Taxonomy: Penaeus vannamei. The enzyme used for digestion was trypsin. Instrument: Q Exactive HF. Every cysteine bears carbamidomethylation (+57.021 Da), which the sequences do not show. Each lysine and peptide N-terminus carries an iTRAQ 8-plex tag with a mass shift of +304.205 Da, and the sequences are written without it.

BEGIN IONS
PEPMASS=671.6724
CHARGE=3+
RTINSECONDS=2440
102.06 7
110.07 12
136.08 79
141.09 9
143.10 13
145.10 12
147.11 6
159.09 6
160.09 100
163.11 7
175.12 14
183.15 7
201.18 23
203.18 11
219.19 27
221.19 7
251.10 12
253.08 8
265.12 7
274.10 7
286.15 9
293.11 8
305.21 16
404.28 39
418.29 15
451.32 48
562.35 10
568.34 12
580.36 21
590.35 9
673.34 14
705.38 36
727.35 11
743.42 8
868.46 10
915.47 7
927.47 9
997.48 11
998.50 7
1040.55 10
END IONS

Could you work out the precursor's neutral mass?
In daltons, 2011.995, from (m/z − 1.00728) × 3.

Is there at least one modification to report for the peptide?
Modifications to report: none.

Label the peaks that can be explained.
451.32  y1 +K
580.36  y2 +E
743.42  y3 +Y
915.47  y5 +GD
404.28  b1 +V
590.35  b2 +W
705.38  b3 +D
868.46  b4 +Y
997.48  b5 +E
562.35  y2-H2O
998.50  y6-H2O
274.10  int(TGD)
293.11  int(YE)
102.06  imm. E
136.08  imm. Y
159.09  imm. W

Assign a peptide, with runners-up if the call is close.
VWDYETGDYEK
P(correct): 0.99